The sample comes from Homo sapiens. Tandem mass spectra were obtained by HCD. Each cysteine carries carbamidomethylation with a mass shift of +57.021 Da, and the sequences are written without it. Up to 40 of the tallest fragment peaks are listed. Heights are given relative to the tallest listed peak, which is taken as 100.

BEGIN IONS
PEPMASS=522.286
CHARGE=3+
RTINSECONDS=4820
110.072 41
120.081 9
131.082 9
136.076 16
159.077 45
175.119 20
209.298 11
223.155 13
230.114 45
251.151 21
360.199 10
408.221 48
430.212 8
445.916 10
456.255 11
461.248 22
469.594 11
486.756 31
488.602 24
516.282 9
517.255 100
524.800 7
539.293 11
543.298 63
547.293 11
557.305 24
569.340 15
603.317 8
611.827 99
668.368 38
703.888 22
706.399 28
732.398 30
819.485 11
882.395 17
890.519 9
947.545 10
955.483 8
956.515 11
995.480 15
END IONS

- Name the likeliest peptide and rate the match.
  1. TGALHILARDPMNR - 0.99

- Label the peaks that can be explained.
  y_1 (175.119); y_4 (517.255); y_7++ (430.212); y_8++ (486.756); y_9++ (543.298); y_10++ (611.827); y_11++ (668.368); y_11+++ (445.916); y_12++ (703.888); y_12+++ (469.594); y_13++ (732.398); y_13+++ (488.602); b_2 (159.077); b_3 (230.114); b_10++ (524.800); y_8-NH3 (955.483); y_10-NH3++ (603.317); a_2 (131.082); p-H2O+++ (516.282); int(LH-CO) (223.155); int(LH) (251.151); int(LARD) (456.255); immonium H (110.072)